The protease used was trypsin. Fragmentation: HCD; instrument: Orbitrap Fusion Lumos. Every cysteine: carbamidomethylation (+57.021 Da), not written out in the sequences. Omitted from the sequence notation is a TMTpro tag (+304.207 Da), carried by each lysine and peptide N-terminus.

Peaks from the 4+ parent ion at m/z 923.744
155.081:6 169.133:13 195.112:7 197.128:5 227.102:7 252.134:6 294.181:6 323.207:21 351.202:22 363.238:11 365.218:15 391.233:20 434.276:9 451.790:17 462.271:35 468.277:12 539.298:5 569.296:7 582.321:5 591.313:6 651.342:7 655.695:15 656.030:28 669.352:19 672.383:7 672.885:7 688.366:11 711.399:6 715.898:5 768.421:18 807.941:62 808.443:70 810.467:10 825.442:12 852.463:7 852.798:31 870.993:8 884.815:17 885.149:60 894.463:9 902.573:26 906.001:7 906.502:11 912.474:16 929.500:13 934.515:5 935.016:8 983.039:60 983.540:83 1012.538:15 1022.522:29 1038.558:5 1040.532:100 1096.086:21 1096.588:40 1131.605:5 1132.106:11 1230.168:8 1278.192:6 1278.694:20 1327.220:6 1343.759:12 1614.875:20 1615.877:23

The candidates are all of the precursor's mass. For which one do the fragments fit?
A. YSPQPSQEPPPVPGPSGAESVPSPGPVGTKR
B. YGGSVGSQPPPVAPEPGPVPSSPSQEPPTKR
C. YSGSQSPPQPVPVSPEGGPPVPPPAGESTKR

YGGSVGSQPPPVAPEPGPVPSSPSQEPPTKR, labeled B.

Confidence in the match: confident, 99%
Peak assignments: 155.08 int. PG, 169.13 int. PV-CO, 195.11 int. PP, 197.13 int. PV, 227.10 int. PE, 252.13 int. PGP, 294.18 int. PPV, 351.20 int. PGPV, 365.22 int. PPVA, 391.23 int. PPPV, 451.79 y5++, 462.27 int. PPPVA, 468.28 b1, 582.32 b3, 591.31 int. PPVAPE, 651.34 b4-H2O, 655.70 y16+++, 656.03 y16+++ iso1, 669.35 b4, 672.38 y9++, 672.89 y9++ iso1, 715.90 y10++, 768.42 b5, 807.94 y12++, 808.44 y12++ iso1, 825.44 b6, 852.46 y22+++, 884.82 y23+++, 894.46 b7-H2O, 902.57 y5, 906.00 y14++, 906.50 y14++ iso1, 912.47 b7, 934.52 y15++, 935.02 y15++ iso1, 983.04 y16++, 983.54 y16++ iso1, 1012.54 a8, 1022.52 b8-H2O, 1038.56 y17-H2O++, 1040.53 b8, 1096.09 y18++, 1096.59 y18++ iso1, 1131.61 y19++, 1132.11 y19++ iso1, 1278.19 y22++, 1343.76 y9, 1614.88 y12, 1615.88 y12 iso1